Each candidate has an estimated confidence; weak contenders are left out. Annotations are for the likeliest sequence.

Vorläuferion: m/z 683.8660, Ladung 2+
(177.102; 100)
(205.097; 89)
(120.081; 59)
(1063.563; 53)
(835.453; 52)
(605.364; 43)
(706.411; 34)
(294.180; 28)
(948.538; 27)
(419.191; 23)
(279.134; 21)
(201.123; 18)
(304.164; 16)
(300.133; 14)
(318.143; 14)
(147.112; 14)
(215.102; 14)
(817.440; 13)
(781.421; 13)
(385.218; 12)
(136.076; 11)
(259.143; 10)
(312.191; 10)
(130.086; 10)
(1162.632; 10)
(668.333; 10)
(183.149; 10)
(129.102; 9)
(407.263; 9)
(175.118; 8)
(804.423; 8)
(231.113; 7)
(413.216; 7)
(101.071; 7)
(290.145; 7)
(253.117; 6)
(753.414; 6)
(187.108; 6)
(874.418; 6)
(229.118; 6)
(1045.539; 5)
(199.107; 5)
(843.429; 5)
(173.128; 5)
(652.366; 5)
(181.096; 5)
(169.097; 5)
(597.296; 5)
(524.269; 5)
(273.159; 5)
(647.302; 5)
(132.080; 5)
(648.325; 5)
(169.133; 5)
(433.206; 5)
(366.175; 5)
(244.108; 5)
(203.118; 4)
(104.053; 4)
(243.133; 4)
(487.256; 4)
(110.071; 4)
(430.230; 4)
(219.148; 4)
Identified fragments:
120.08 → Imm-F
129.10 → y1-H2O
130.09 → y1-NH3
147.11 → y1
177.10 → a2
181.10 → int. TP-H2O
187.11 → int. VD-CO
199.11 → int. TP
201.12 → int. DI-CO
205.10 → b2
215.10 → int. VD
229.12 → int. DI
243.13 → int. IE
294.18 → y2
304.16 → b3
312.19 → int. PTL
407.26 → y3
419.19 → b4
605.36 → y5
706.41 → y6
817.44 → y7-H2O
835.45 → y7
948.54 → y8
1063.56 → y9
1162.63 → y10
Candidates, best first:
- GFVDIETPTLFK, probability 99%
Modifications: none; Molecular formula: C65H99N13O19; Calculated monoisotopic mass: 1365.7180 Da; Error: -0.4 ppm; Share of listed intensity explained: 70%; Bonds covered: 9 of 11; Organism: Homo sapiens

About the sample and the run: Source species: Homo sapiens. Conditions of this sample: strain: K562; treatment: none (nuclear proteome); extract: nuclear extract, FASP digest; method: label-free, SAX fractionation; fraction: SAX pH 8. Fragmentation was done with HCD.